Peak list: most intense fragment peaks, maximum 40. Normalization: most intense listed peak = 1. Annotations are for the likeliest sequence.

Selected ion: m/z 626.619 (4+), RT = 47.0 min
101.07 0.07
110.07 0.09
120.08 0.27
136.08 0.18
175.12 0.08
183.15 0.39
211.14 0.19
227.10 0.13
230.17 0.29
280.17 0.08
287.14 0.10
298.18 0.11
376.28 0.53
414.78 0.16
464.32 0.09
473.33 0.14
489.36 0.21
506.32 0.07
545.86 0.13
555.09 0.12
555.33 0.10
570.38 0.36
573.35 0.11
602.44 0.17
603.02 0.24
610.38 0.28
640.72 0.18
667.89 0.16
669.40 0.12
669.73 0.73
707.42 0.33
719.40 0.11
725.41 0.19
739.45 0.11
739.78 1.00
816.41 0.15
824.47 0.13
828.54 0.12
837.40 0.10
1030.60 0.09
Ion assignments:
136.08: imm. Y
183.15: int. LP-28
211.14: int. LP
230.17: tag ion
280.17: int. PLS-18
287.14: b2
298.18: int. PLS
376.28: y1
464.32: y4^2+
473.33: y2
545.86: y5^2+
555.09: y13^4+
555.33: y13^4+ isotope
570.38: y3
603.02: y9^3+
610.38: y6^2+
640.72: y10^3+
667.89: y7^2+
669.73: y11^3+
707.42: y12^3+
725.41: y8^2+
739.78: y13^3+
Leading candidate: (ac)-MLPLSIK(tmt)DDEYK(tmt)PPK(tmt) - high, 99%
Theoretical neutral mass: 2502.4376 Da | Matched intensity: 72% | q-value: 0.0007

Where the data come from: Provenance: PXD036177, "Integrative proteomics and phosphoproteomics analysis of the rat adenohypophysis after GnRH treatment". Sample species: Rattus norvegicus. Sample details: material: adenohypophysis; multiplexed conditions: negative control and GnRH (gonadorelin) treated. Enzyme used for proteolysis: trypsin. Note that the data were acquired on Q Exactive HF with HCD fragmentation.